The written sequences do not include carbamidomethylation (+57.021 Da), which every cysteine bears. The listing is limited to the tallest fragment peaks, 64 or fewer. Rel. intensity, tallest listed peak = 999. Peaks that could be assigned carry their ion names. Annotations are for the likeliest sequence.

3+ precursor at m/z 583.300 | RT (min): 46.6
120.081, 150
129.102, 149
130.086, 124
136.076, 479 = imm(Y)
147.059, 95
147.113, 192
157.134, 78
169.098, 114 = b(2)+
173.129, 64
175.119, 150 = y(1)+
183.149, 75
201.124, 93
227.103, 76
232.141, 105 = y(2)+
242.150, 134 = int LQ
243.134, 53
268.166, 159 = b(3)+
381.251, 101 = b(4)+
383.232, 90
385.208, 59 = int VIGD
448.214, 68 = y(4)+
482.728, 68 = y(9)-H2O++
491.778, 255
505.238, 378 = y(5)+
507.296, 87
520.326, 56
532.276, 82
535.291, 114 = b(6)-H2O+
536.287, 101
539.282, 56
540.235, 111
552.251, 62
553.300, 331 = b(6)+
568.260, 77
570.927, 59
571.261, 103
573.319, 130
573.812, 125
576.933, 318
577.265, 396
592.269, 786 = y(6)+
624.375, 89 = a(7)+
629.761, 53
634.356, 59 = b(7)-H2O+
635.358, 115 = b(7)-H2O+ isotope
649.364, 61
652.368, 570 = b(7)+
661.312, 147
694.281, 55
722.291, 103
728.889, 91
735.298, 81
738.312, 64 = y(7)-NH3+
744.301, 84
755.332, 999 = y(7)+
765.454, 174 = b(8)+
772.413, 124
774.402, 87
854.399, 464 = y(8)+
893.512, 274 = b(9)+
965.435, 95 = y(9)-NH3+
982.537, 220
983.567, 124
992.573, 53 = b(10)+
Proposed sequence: PAVIGDVLQVYSGSEGR picked at isotope +1 (prob. 75%) or PAVIGDVLQ(+0.98)VYSGSEGR (prob. 15%)
Deamidation and a 13C precursor both add about 1 Da.
Taxon: Homo sapiens

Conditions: The sample material stems from Homo sapiens. Proteolysis: trypsin. The fragments were produced by HCD.